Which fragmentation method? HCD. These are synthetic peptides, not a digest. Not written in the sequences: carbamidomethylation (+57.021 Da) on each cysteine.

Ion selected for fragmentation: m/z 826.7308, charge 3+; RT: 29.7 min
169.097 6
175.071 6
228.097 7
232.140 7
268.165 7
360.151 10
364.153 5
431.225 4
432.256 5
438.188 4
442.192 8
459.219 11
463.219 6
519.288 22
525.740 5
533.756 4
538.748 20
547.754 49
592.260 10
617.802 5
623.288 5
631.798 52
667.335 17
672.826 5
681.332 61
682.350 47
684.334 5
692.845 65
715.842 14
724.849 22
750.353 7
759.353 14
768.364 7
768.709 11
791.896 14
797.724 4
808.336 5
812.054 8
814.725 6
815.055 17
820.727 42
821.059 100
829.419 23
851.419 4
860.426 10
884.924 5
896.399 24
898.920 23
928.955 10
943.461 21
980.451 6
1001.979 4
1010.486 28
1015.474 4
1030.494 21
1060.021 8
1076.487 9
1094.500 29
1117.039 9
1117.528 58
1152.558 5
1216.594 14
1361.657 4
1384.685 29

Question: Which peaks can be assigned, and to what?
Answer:
- y2 +GR, 232.140
- y4 +TV, 432.256
- y5 +S, 519.288
- y6 +Y, 682.350
- y7 +F, 829.419
- y8 +N, 943.461
- y9 +S, 1030.494
- y10 +S, 1117.528
- y11 +V, 1216.594
- y13 +PA, 1384.685
- y13 2+, 692.845
- y15 2+ +PT, 791.896
- y16 2+ +H, 860.426
- y17 2+ +H, 928.955
- y18 2+ +Y, 1010.486
- y19 2+ +V, 1060.021
- y20 2+ +N, 1117.039
- y21 3+ +A, 768.709
- y22 3+ +S, 797.724
- b2 +SS, 175.071
- b4 +AN, 360.151
- b5 +V, 459.219
- b8 +YHH, 896.399
- b10 +PT, 1094.500
- b10 2+, 547.754
- b12 2+ +PA, 631.798
- b13 +V, 1361.657
- b13 2+, 681.332
- b14 2+ +S, 724.849
- b15 2+ +S, 768.364
- b17 2+ +NF, 898.920
- b18 2+ +Y, 980.451
- y13-NH3 2+, 684.334
- y16-H2O 2+, 851.419
- y18-NH3 2+, 1001.979
- b3-H2O, 228.097
- b5-NH3, 442.192
- b10-H2O, 1076.487
- b10-H2O 2+, 538.748
- b12-NH3 2+, 623.288
- b13-NH3 2+, 672.826
- b14-H2O 2+, 715.842
- a5, 431.225
- p-H2O 3+, 820.727
- p-NH3 3+, 821.059
- internal PA, 169.097
- internal PAV, 268.165
- internal YHH, 438.188

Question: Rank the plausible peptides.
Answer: SSANVYHHPTPAVSSNFYSTVGR
Certainty: 0.99
Other contenders: none